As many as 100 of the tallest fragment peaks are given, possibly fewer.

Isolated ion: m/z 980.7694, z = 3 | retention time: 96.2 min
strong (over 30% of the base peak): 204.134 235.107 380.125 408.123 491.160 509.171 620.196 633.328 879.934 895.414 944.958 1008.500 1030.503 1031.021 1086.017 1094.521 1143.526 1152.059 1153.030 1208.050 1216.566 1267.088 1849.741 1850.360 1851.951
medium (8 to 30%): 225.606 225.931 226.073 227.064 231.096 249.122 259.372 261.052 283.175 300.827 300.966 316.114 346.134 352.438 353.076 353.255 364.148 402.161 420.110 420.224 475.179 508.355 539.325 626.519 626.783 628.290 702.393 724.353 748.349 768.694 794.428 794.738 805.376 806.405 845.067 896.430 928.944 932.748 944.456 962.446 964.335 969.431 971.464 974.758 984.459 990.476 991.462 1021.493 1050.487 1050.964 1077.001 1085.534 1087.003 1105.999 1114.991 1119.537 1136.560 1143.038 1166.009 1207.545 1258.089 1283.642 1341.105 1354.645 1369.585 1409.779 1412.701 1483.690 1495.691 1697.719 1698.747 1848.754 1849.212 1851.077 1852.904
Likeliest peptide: (ac)-CDFTEDQTAEFKEAFQLFDRTGDGK
Estimated confidence: 99%
Modified residues: acetylation on the N-terminus | Monoisotopic mass: 2939.2920 Da | Bond coverage: 18 of 24 | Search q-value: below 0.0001 | Taxon: Homo sapiens | Measured neutral mass: 2939.286 Da | Stretches of unproven order: C1-D2, T8-A9, R20-D23, G24-K25
Peak labels: {"509.171": "b4", "408.123": "b3", "1267.088": "y22++", "491.160": "b4-H2O", "1152.059": "y20++", "204.134": "y2", "1216.566": "y21++", "1030.503": "y18++", "380.125": "a3", "1008.500": "y9", "1086.017": "y19-NH3++", "895.414": "y8", "1208.050": "y21-NH3++", "1094.521": "y19++", "633.328": "y6", "944.958": "y16++ isotope", "1143.526": "y20-NH3++", "620.196": "b5-H2O", "879.934": "y15++", "261.052": "b2", "1283.642": "y11", "944.456": "y16++", "1483.690": "y13", "231.096": "int. TE", "1143.038": "y20-H2O++", "1354.645": "y12", "249.122": "int. FT", "806.405": "y14++", "990.476": "y9-H2O", "1136.560": "y10", "964.335": "b8-H2O", "1207.545": "y21-H2O++", "748.349": "y7", "845.067": "y22+++", "974.758": "precursor-H2O+++", "991.462": "y9-NH3", "1258.089": "y22-H2O++", "971.464": "y17-NH3++", "1021.493": "y18-H2O++", "1085.534": "y19-H2O++", "364.148": "int. DFT", "1119.537": "y10-NH3"}

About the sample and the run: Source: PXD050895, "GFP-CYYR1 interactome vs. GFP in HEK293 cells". Sample: Homo sapiens. Sample conditions: strain: HEK293; material: cell lysate; extract: GFP-Trap affinity pull-down. Digestion protease: trypsin. Data were collected with HCD fragmentation on Q Exactive HF-X.